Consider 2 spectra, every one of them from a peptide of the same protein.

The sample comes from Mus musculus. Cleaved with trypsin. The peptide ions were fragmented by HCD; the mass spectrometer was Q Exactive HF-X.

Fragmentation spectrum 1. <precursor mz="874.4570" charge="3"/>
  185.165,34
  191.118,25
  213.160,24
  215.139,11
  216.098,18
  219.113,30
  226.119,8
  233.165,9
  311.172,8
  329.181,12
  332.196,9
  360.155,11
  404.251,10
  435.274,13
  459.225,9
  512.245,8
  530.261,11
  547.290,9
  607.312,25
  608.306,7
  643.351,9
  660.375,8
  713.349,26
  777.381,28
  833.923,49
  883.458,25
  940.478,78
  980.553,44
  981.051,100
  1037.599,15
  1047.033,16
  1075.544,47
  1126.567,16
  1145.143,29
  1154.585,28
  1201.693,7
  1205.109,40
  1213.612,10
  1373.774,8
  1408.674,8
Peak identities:
  435.274 y3 +FLR
  1213.612 y10
  607.312 y10^2
  713.349 y12^2 +PD
  777.381 y13^2 +Q
  833.923 y14^2 +I
  883.458 y15^2 +V
  940.478 y16^2 +N
  1047.033 y18^2 +NV
  1075.544 y19^2 +G
  1154.585 y21^2 +GT
  1205.109 y22^2 +T
  213.160 b2 +VL
  1408.674 y12-NH3
  185.165 a2
  215.139 int. LT
  216.098 int. GTG
  226.119 int. QP
Candidates:
* VLTGTGNVNVIQPDYAMAARDFLR: 99%

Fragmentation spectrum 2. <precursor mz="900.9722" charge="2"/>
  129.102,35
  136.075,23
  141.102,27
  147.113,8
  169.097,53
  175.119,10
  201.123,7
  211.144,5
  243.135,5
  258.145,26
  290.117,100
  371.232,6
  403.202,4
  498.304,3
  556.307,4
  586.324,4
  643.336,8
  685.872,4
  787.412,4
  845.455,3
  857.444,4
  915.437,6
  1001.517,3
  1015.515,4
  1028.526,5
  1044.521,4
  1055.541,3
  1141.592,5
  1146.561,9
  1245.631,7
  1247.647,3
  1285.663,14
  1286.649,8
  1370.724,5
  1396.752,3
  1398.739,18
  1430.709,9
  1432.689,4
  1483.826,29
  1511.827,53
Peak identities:
  290.117 y3 +PAC
  403.202 y4 +I
  787.412 y7 +RDI
  1015.515 y9 +LD
  1146.561 y10 +M
  1245.631 y11 +V
  1430.709 y13 +GQ
  857.444 y16^2 +GLL
  258.145 b3 +SGL
  371.232 b4 +L
  556.307 b6 +GQ
  1285.663 b12
  643.336 b12^2
  1398.739 b13 +I
  1511.827 b14 +I
  1483.826 a14
  141.102 int. PA-CO
  169.097 int. PA
  211.144 int. IP
  498.304 int. RDII
Candidates:
* SGLLGQVMLDRDIIPAC: 99%

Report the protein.
Mitochondrial ribosome-associated GTPase 1 (Mtg1, Q8R2R6).

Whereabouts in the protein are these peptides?
VLTGTGNVNVIQPDYAMAARDFLR (283-306), SGLLGQVMLDRDIIPAC (310-326).

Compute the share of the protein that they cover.
13%, that is 41 of 326 residues.